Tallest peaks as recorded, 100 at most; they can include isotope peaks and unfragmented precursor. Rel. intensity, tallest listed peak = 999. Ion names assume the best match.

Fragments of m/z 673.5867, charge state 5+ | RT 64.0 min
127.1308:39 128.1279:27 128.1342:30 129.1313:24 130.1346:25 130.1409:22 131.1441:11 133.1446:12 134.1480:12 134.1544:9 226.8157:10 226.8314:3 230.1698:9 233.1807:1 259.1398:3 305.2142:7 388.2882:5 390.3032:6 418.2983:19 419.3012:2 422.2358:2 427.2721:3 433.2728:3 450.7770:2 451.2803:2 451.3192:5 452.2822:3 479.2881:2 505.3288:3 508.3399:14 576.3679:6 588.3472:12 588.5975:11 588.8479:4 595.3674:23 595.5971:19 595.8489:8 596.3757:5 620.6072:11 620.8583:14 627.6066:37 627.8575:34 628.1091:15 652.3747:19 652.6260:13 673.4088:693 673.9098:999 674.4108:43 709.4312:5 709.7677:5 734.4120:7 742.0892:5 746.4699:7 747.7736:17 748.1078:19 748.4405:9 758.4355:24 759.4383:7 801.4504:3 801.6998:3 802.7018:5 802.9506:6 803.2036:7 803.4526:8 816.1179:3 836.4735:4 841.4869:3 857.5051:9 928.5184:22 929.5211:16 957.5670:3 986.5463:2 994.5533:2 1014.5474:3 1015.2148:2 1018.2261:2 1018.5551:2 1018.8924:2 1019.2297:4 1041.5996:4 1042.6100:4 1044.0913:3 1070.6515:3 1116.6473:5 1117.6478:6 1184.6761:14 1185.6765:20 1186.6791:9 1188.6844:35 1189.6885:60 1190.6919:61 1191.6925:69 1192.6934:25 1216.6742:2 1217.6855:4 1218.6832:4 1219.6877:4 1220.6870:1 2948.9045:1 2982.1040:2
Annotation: b14^2+ at 1189.6885, reporter ion at 127.1308, reporter ion at 128.1342, reporter ion at 128.1279, reporter ion at 130.1346, y4 at 758.4355, reporter ion at 129.1313, y3 at 595.3674, reporter ion at 130.1409, b13^3+ 13C at 748.1078, b13^3+ at 747.7736, y2 at 508.3399, reporter ion at 134.1480, reporter ion at 133.1446, reporter ion at 131.1441, reporter ion at 134.1544, b13^3+ 13C2 at 748.4405, y5 at 857.5051, tag ion at 305.2142, y4 13C at 759.4383, b5 at 734.4120, y3 13C at 596.3757, b12^3+ 13C at 709.7677, y1 at 451.3192, b12^3+ at 709.4312, b15^3+ at 836.4735, b2 at 433.2728, y6 at 986.5463
Best candidate: [TMTpro]-GAIGMLK[TMTpro]VEGK[TMTpro]EDHEVYSGK[TMTpro] - confident, 99%
PTMs: a TMTpro tag on the N-terminus, a TMTpro tag on K7, a TMTpro tag on K11 and a TMTpro tag on K20 | Chemical formula: C125[13C]28H251N29[15N]8O43S | Theoretical neutral mass: 3362.9014 Da | Error: -1.3 ppm | Bond coverage: 10 of 19 | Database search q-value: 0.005 | Protein match: Copper-containing nitrite reductase (Bd2608, Q6MK08) | Residues: 313-332 | Species: Bdellovibrio bacteriovorus | Precursor neutral mass: 3362.897 Da
Likely interfering peptide: [TMTpro]-LSALGPGGLTR, 2+, precursor 673.41. Ions: b2 at 505.3288, b3 at 576.3679, b5 at 746.4699, y9 at 841.4869, y10 at 928.5184, b8 at 957.5670, b9 at 1070.6515

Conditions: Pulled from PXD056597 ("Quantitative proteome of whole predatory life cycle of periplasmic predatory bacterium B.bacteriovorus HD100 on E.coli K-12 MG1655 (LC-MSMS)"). The sample derives from Bdellovibrio bacteriovorus HD100. Protease used: trypsin. The instrument in this experiment was Orbitrap Fusion Lumos.